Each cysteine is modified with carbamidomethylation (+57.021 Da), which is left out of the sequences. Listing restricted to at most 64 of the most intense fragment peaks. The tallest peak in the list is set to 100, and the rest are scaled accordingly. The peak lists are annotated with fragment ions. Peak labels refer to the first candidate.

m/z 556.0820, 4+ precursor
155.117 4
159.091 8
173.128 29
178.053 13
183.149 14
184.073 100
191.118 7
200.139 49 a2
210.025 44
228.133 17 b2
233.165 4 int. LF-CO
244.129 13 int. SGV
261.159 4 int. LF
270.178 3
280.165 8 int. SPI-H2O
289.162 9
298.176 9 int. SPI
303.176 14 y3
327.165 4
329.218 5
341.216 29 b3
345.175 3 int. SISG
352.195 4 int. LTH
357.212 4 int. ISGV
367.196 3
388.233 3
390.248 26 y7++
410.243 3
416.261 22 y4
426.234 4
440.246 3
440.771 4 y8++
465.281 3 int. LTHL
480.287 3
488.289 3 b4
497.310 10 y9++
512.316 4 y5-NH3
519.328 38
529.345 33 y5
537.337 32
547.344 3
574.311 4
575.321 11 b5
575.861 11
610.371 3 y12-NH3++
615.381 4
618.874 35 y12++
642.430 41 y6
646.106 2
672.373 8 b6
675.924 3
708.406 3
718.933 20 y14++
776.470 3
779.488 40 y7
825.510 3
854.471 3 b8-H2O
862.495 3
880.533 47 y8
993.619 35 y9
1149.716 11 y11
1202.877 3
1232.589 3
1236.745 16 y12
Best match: NLLFSPISISGVLTHLLLGAR, secure
Modified residues: none; Bonds covered: 15 of 20; Residues whose order the peaks leave open: N1-L2, S8-I9, G11-V12, G19-R21

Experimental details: The sample was sourced from Salmo salar. Experimental condition: material: blood plasma. Digest: trypsin. Run on Q Exactive.